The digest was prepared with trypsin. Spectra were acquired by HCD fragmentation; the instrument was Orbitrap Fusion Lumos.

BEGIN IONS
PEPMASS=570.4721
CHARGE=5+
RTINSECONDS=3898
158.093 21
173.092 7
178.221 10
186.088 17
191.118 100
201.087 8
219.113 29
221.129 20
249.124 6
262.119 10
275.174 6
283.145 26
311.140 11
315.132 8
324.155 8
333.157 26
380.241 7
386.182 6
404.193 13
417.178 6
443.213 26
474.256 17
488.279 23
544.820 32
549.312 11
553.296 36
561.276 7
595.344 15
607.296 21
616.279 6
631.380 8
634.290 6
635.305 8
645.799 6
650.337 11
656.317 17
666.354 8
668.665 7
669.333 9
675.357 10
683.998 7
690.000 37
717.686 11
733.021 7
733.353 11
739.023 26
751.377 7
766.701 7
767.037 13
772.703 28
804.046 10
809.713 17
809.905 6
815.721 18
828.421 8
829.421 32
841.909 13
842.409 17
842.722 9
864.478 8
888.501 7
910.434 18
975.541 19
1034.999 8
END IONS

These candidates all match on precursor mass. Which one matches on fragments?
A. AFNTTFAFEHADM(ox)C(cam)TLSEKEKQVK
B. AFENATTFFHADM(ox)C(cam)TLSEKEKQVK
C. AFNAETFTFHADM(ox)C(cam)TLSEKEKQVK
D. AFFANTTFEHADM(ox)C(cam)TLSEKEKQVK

Candidate C, AFNAETFTFHADM(ox)C(cam)TLSEKEKQVK.

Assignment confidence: almost certain
Ions assigned:
m/z 158.093: int. NA-CO
m/z 173.092: int. AE-CO
m/z 186.088: int. NA
m/z 191.118: a2
m/z 201.087: int. AE
m/z 219.113: b2
m/z 221.129: int. TF-CO
m/z 249.124: int. TF
m/z 262.119: int. FN
m/z 315.132: int. NAE
m/z 333.157: b3
m/z 380.241: y6++
m/z 386.182: b4-H2O
m/z 404.193: b4
m/z 488.279: y8++
m/z 544.820: y9++
m/z 595.344: y10++
m/z 607.296: y15+++
m/z 616.279: b6-H2O
m/z 631.380: y5
m/z 634.290: b6
m/z 656.317: y16+++
m/z 666.354: y11-H2O++
m/z 675.357: y11++
m/z 690.000: y17+++
m/z 739.023: y18+++
m/z 772.703: y19+++
m/z 809.905: y14-CH4SO++
m/z 815.721: y20+++
m/z 841.909: y14++
m/z 842.409: y14++ M+1
m/z 910.434: y15++
m/z 975.541: y8